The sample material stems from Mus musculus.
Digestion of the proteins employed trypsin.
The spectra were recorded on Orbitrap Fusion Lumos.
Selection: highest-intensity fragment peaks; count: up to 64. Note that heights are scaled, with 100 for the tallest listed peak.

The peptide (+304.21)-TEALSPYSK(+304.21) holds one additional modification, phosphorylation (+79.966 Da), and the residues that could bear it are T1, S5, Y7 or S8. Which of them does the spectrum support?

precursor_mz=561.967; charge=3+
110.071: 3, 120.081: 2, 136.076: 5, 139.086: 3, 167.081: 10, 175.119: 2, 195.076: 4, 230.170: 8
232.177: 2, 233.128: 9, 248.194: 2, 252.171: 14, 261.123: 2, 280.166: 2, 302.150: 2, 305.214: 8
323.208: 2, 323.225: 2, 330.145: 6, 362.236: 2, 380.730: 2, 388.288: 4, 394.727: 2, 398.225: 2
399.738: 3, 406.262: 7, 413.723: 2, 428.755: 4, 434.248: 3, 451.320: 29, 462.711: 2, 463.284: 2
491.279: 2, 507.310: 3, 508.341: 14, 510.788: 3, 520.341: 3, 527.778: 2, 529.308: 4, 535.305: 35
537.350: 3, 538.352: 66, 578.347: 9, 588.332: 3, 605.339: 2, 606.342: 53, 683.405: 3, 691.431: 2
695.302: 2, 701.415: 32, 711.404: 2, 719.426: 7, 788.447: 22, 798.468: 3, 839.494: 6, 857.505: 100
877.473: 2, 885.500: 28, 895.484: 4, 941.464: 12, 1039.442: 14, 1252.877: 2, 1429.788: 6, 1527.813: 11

It is on S5, making the peptide (+304.21)-TEALS(+79.97)PYSK(+304.21). There is a fit between y4++ at 399.738 and y4+ at 798.468 and S5, and none between y4++ at 399.738 and y4+ at 798.468 and Y7. The site that agrees with y4++ at 399.738, y2+ at 538.352 and y4+ at 798.468 is S5 and not S8. The modification must be on S5, not on T1, to fit b1+ at 406.262, b3+ at 606.342 and b4+ at 719.426.

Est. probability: 0.99
Fragment assignments: 136.076 [Imm-Y]; 233.128 [int PY-CO]; 261.123 [int PY]; 305.214 [whole tag]; 399.738 [y4++]; 406.262 [b1+]; 434.248 [y5-H3PO4++]; 451.320 [y1+]; 507.310 [a2+]; 520.341 [y2-H2O+]; 529.308 [precursor-H3PO4+++]; 535.305 [b2+]; 538.352 [y2+]; 578.347 [a3+]; 588.332 [b3-H2O+]; 606.342 [b3+]; 683.405 [y3-H2O+]; 691.431 [a4+]; 701.415 [y3+]; 719.426 [b4+]; 788.447 [b5-H3PO4+]; 798.468 [y4+]; 885.500 [b6-H3PO4+]